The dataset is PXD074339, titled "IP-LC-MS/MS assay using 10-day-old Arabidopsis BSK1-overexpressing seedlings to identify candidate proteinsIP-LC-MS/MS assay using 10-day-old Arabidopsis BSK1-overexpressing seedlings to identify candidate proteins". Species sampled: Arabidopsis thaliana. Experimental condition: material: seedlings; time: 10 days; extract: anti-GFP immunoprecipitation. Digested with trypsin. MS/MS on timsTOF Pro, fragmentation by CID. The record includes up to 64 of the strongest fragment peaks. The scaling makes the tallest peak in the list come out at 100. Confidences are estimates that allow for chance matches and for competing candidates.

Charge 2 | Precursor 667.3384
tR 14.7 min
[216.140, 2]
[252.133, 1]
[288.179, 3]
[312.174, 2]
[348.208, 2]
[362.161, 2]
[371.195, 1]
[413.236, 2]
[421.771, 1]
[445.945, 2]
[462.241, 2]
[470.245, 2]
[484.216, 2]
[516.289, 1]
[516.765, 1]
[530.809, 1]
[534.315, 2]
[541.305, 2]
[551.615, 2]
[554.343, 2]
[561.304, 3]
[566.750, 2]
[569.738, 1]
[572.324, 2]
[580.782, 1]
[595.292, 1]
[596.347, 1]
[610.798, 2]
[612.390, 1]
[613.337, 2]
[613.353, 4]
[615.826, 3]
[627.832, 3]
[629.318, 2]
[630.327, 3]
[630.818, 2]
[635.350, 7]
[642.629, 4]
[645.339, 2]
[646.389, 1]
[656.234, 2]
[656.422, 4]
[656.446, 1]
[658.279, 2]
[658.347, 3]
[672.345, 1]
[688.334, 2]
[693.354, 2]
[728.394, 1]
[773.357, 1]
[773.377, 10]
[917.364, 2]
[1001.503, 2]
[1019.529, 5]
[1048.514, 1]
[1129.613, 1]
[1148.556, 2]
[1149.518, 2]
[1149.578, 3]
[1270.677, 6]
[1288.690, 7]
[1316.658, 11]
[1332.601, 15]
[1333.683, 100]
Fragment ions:
312.174	y2
462.241	b3
561.304	b4
613.337	y5
773.377	y6
1001.503	y8-H2O
1019.529	y8
1148.556	y9
Assignment: K[Carbamidomethyl]EFVC[Carbamidomethyl]TVTHR [30%]; alternatively [Carbamidomethyl]-KEFVC[Carbamidomethyl]TVTHR [5%]; alternatively other [65%]
The doubt is over which residue is modified.